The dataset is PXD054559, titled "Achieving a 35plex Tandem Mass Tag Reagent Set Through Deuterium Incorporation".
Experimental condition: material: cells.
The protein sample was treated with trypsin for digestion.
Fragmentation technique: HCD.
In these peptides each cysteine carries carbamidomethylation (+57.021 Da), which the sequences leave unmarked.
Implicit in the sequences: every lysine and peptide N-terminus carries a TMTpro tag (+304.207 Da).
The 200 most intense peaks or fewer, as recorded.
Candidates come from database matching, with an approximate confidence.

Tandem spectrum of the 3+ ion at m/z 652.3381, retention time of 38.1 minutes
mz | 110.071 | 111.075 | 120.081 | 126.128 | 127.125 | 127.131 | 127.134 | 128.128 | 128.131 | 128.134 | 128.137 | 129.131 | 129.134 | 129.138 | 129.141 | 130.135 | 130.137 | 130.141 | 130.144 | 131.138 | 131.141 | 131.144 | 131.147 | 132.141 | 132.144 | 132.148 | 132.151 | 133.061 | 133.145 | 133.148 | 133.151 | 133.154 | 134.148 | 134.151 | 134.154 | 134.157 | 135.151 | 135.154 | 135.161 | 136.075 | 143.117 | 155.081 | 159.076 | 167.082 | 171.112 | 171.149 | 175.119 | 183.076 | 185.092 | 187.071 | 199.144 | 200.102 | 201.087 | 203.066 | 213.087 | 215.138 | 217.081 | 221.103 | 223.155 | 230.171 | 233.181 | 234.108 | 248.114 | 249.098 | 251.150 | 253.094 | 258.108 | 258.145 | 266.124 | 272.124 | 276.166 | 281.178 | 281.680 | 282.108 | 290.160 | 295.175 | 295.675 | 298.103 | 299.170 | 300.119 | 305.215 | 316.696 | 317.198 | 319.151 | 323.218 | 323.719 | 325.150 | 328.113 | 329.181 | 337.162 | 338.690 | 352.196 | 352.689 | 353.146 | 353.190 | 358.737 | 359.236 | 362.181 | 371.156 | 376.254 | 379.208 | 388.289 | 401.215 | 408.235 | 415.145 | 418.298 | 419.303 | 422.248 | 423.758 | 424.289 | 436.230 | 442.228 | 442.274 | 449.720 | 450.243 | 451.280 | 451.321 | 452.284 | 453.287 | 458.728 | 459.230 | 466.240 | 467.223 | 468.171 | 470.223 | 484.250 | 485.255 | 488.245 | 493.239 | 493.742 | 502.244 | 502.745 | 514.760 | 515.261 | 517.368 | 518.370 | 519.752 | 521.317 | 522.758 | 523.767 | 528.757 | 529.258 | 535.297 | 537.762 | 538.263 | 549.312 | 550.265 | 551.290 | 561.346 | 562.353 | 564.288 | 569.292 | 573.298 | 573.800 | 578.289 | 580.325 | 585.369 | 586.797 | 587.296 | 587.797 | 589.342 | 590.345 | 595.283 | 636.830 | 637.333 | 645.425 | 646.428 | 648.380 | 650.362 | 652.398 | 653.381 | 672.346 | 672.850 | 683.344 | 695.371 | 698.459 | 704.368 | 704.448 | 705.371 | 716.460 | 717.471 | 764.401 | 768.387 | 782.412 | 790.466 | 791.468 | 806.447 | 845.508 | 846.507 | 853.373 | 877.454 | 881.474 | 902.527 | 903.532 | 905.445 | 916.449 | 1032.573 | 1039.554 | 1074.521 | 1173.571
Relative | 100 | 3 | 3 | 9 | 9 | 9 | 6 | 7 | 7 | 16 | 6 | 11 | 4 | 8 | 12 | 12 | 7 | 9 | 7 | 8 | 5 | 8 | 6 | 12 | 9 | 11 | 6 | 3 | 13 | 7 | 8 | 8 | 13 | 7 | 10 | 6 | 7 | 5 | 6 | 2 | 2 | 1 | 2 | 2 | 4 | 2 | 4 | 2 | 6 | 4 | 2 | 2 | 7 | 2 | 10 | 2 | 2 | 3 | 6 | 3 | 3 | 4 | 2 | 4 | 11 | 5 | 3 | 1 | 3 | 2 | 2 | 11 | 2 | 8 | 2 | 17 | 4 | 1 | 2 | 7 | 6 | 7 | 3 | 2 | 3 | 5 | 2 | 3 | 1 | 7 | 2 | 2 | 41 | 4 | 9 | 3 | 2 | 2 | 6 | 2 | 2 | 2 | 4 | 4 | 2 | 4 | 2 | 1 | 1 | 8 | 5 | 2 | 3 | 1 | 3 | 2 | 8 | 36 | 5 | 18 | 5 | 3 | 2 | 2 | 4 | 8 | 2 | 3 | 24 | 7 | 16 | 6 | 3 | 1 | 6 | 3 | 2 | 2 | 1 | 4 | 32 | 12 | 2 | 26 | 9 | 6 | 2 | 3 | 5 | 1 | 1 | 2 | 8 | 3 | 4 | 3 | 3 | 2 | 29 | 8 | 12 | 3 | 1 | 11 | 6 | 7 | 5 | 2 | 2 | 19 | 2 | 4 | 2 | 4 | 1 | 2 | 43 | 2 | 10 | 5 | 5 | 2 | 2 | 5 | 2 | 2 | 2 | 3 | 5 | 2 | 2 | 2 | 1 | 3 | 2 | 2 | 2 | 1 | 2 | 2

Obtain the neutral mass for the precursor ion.
The calculation (m/z − 1.00728) × 3 returns 1953.992 Da.

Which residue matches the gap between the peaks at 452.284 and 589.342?
The peaks are 137.058 apart, matching histidine (H) with residue mass 137.059.

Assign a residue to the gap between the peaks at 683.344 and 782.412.
A gap of 99.068 fits valine (V), residue mass 99.068.

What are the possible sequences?
FHDPDSAVVAQHLTN
Confidence in the match: 0.99

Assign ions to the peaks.
- 234.108: y2
- 484.250: y4
- 683.344: y6
- 782.412: y7
- 881.474: y8
- 1039.554: y10
- 452.284: b1
- 589.342: b2
- 295.175: b2²⁺
- 704.368: b3
- 352.689: b3²⁺
- 401.215: b4²⁺
- 916.449: b5
- 458.728: b5²⁺
- 502.244: b6²⁺
- 1074.521: b7
- 537.762: b7²⁺
- 587.296: b8²⁺
- 636.830: b9²⁺
- 672.346: b10²⁺
- 217.081: y2-NH3
- 329.181: y3-H2O
- 466.240: y4-H2O
- 467.223: y4-NH3
- 595.283: y5-NH3
- 764.401: y7-H2O
- 449.720: b5-H2O²⁺
- 493.239: b6-H2O²⁺
- 528.757: b7-H2O²⁺
- 578.289: b8-H2O²⁺
- 424.289: a1
- 561.346: a2
- 143.117: internal-AV-CO
- 159.076: internal-SA
- 171.112: internal-AV
- 171.149: internal-VV-CO
- 185.092: internal-DP-CO
- 199.144: internal-VV
- 200.102: internal-AQ
- 203.066: internal-DS
- 213.087: internal-DP
- 215.138: internal-LT
- 223.155: internal-HL-CO
- 251.150: internal-HL
- 253.094: internal-HD
- 258.145: internal-SAV
- 266.124: internal-QH
- 282.108: internal-PDS-H2O
- 299.170: internal-VAQ
- 300.119: internal-PDS
- 328.113: internal-DPD
- 337.162: internal-AQH
- 352.196: internal-HLT
- 371.156: internal-PDSA
- 379.208: internal-QHL
- 415.145: internal-DPDS
- 436.230: internal-VAQH
- 450.243: internal-AQHL
- 470.223: internal-PDSAV
- 569.292: internal-PDSAVV
- 110.071: immonium H
- 120.081: immonium F
- 305.215: cleaved tag
- 126.128: reporter
- 127.125: reporter
- 127.131: reporter
- 127.134: reporter
- 128.128: reporter
- 128.131: reporter
- 128.134: reporter
- 128.137: reporter
- 129.131: reporter
- 129.134: reporter
- 129.138: reporter
- 129.141: reporter
- 130.135: reporter
- 130.137: reporter
- 130.141: reporter
- 130.144: reporter
- 131.138: reporter
- 131.141: reporter
- 131.144: reporter
- 131.147: reporter
- 132.141: reporter
- 132.144: reporter
- 132.148: reporter
- 132.151: reporter
- 133.145: reporter
- 133.148: reporter
- 133.151: reporter
- 133.154: reporter
- 134.148: reporter
- 134.151: reporter
- 134.154: reporter
- 134.157: reporter
- 135.151: reporter
- 135.154: reporter
- 135.161: reporter
- 111.075: immonium H 13C
- 295.675: b2²⁺ 13C
- 353.190: b3²⁺ 13C
- 453.287: b1 13C
- 459.230: b5²⁺ 13C
- 485.255: y4 13C
- 493.742: b6-H2O²⁺ 13C
- 502.745: b6²⁺ 13C
- 529.258: b7-H2O²⁺ 13C
- 538.263: b7²⁺ 13C
- 562.353: a2 13C
- 587.797: b8²⁺ 13C
- 590.345: b2 13C
- 637.333: b9²⁺ 13C
- 672.850: b10²⁺ 13C
- 705.371: b3 13C

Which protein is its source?
Serine/arginine-rich splicing factor 11 (SRSF11, Q05519), residues 83 to 97.

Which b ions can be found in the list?
b1, b2, b3, b4, b5, b6, b7, b8, b9 and b10.